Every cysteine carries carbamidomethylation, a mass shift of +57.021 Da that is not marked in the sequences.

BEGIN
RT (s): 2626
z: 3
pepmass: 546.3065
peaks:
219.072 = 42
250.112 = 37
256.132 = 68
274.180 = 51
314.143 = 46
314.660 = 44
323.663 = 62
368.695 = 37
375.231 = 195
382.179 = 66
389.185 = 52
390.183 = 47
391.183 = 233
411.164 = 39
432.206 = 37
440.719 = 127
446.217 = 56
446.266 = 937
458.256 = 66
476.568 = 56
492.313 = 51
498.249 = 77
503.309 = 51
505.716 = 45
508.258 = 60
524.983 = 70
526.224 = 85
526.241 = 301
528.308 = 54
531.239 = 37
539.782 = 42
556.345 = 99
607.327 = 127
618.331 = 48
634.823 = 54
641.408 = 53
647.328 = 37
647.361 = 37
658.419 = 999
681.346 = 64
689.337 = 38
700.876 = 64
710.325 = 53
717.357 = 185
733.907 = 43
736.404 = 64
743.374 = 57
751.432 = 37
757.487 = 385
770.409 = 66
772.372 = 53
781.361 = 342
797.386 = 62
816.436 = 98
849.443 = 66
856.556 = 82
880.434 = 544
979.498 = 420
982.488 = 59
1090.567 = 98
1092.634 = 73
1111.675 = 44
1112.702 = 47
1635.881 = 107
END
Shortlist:
1. M(ox)AGLHPSAVVIVATVR [0.99]
PTMs: oxidation on M1 | Molecular formula: C72H125N21O20S | Precursor error: -9.4 ppm | Share of listed intensity explained: 66% | Bond coverage: 8 of 15 | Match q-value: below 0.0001 | Observed mass: 1635.898 Da | Stretches of unproven order: M1-L4, P6-S7, I11-V12, T14-R16
Fragment ions: y3 at 375.231, y4 at 446.266, y6 at 658.419, y7 at 757.487, y8 at 856.556, y11 at 1111.675, y11++ at 556.345, b4 at 389.185, b5 at 526.241, b7 at 710.325, b8 at 781.361, b8++ at 391.183, b9 at 880.434, b9++ at 440.719, b10 at 979.498, y5-NH3 at 528.308, b8-H2O++ at 382.179, b9-CH4SO at 816.436, a5 at 498.249

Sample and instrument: Digestion enzyme: trypsin.